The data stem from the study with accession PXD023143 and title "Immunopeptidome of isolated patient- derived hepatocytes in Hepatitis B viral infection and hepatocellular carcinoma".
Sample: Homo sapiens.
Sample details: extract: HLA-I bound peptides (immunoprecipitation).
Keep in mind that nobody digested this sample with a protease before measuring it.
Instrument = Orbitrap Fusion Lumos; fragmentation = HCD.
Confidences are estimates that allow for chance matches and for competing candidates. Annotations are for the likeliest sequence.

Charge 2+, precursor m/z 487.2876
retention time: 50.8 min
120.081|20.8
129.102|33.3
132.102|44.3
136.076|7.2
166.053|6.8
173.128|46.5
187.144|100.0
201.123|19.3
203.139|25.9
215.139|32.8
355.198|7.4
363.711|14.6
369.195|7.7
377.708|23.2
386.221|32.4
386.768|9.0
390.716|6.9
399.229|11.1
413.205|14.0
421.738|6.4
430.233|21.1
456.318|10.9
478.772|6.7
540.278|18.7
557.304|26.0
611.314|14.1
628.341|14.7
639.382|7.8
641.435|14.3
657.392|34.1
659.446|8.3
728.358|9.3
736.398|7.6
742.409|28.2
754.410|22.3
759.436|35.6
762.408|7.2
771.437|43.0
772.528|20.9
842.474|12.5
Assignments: 132.10 y1, 173.13 int(LS-CO), 187.14 a2, 201.12 int(LS), 203.14 y2, 215.14 b2, 377.71 b7-NH3++, 386.22 b7++, 421.74 b8++, 456.32 b4, 478.77 prec-NH3++, 639.38 b6-H2O, 657.39 b6, 742.41 y7-NH3, 754.41 b7-NH3, 759.44 y7, 771.44 b7, 842.47 b8
First choice: TLKLSNNAL
Confidence in the match: confident, 99%
Modified residues: none | Chemical formula: C42H76N12O14 | Calculated mass: 972.5604 Da | Intensity explained: 64%